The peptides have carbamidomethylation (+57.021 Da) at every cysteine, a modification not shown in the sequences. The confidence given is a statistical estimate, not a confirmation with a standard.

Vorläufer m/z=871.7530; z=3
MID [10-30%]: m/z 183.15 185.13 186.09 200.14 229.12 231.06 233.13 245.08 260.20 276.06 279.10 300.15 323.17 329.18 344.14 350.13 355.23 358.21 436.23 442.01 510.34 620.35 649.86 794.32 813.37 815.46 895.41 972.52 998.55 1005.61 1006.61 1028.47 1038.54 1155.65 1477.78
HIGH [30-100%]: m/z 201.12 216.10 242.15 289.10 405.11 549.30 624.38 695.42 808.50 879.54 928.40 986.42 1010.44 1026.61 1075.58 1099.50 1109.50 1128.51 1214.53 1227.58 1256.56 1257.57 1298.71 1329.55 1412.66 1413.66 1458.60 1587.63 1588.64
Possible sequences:
#1 LADVDHDGYLDDEEFALANHLIK [99%]
Molecular formula: C116H173N29O40
Calculated monoisotopic mass: 2612.2395 Da
Precursor error: -0.9 ppm
Share of listed intensity explained: 36%
Backbone bonds with an ion: 14 of 22
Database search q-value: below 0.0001
Protein match: EH domain-containing protein 1 (EHD1, A0A671WGY5)
Residues: 482-504
Protein's organism: Sparus aurata
Measured neutral mass: 2612.237 Da
Order not shown by the fragments: L1-A2, V4-Y9, H20-L21, I22-K23
Peak assignments:
185.13 → b2
260.20 → y2
300.15 → b3
344.14 → LDD internal
436.23 → LANH internal
510.34 → y4
624.38 → y5
695.42 → y6
794.32 → b14^2
808.50 → y7
879.54 → y8
986.42 → b9
1026.61 → y9
1099.50 → b10
1155.65 → y10
1214.53 → b11
1329.55 → b12
1458.60 → b13
1587.63 → b14
1588.64 → b14 13C

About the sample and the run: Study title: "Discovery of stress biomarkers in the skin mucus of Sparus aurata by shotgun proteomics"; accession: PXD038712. The sample was taken from Sparus aurata. The sample: material: skin mucus; treatment: hypoxia. The enzyme used for digestion was trypsin. Run on Q Exactive.